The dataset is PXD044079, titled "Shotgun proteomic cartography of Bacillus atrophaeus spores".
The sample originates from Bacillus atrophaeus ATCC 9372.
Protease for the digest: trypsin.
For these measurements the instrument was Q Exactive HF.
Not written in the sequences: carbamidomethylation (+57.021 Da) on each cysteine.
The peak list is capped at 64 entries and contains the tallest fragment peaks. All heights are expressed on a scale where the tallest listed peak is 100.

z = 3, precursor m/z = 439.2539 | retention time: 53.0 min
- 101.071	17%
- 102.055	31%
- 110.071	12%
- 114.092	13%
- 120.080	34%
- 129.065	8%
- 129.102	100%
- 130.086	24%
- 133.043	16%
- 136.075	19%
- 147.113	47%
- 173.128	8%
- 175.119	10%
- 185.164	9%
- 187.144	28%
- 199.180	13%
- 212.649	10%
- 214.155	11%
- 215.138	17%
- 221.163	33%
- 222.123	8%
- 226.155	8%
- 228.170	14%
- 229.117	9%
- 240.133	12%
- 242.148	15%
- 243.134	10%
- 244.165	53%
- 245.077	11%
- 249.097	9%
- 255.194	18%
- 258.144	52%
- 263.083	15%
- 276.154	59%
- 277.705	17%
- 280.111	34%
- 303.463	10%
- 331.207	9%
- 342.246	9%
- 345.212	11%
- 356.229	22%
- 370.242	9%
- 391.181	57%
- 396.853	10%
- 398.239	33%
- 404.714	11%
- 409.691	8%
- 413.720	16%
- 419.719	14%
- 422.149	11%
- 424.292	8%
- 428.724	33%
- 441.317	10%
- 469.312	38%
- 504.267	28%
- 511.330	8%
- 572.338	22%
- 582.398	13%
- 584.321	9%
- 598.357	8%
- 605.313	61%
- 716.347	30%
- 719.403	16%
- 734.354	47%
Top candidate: VKQILETIDEK, very strong
Mods: none; Molecular formula: C58H102N14O20; Calculated mass: 1314.7395 Da; Matched intensity: 49%; Backbone bonds with an ion: 9 of 10; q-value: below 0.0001; Protein: Dihydrolipoamide acetyltransferase component of pyruvate dehydrogenase complex (BATR1942_10320, A0ABM5LYI3); Residues: 406-416
Peak labels: 101.071 -> imm Q, 102.055 -> imm E, 129.102 -> y1-H2O, 130.086 -> y1-NH3, 147.113 -> y1, 226.155 -> b4-H2O++, 228.170 -> b2, 258.144 -> y2-H2O, 276.154 -> y2, 356.229 -> b3, 370.242 -> internal KQI, 391.181 -> y3, 441.317 -> a4, 469.312 -> b4, 504.267 -> y4, 582.398 -> b5, 605.313 -> y5, 716.347 -> y6-H2O, 734.354 -> y6
Probably mixed in: CFNLTPK, 2+, precursor 440.22. Ions: 244.165 -> y2, 345.212 -> y3, 422.149 -> b3, 572.338 -> y5, 719.403 -> y6